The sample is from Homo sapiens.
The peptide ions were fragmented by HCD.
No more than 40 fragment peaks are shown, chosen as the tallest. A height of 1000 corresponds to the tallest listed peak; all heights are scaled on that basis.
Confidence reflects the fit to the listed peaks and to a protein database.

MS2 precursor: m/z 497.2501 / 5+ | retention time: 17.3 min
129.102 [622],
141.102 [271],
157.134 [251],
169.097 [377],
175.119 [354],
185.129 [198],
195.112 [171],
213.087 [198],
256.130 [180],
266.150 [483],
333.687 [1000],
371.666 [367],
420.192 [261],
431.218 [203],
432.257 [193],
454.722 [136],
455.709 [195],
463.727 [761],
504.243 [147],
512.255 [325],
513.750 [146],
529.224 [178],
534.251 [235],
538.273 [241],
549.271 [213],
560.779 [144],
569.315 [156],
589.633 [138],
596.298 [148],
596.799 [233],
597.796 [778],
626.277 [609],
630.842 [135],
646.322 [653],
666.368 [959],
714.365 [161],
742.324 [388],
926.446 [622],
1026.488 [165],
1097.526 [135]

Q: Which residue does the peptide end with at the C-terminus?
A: Lysine [K].

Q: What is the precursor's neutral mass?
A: 2481.214 Da, obtained as 5 × (m/z − 1.00728).

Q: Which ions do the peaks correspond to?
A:
m/z 432.257: y3 +REK
m/z 569.315: y4 +H
m/z 666.368: y5 +P
m/z 333.687: y5(2+)
m/z 1026.488: y9
m/z 513.750: y9(2+)
m/z 1097.526: y10 +A
m/z 549.271: y10(2+)
m/z 597.796: y11(2+) +P
m/z 646.322: y12(2+) +P
m/z 431.218: y12(3+)
m/z 185.129: b2 +LA
m/z 714.365: b7
m/z 926.446: b9 +PD
m/z 463.727: b9(2+)
m/z 512.255: b10(2+) +P
m/z 560.779: b11(2+) +P
m/z 596.298: b12(2+) +A
m/z 129.102: y1-H2O
m/z 454.722: b9-H2O(2+)
m/z 157.134: a2
m/z 141.102: internal AP-CO
m/z 169.097: internal AP
m/z 195.112: internal PP
m/z 213.087: internal PD
m/z 256.130: internal ASP
m/z 266.150: internal PPA
m/z 529.224: internal PASASD

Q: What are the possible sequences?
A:
  LAPHHASPDPPAPPASASDPHREK | confident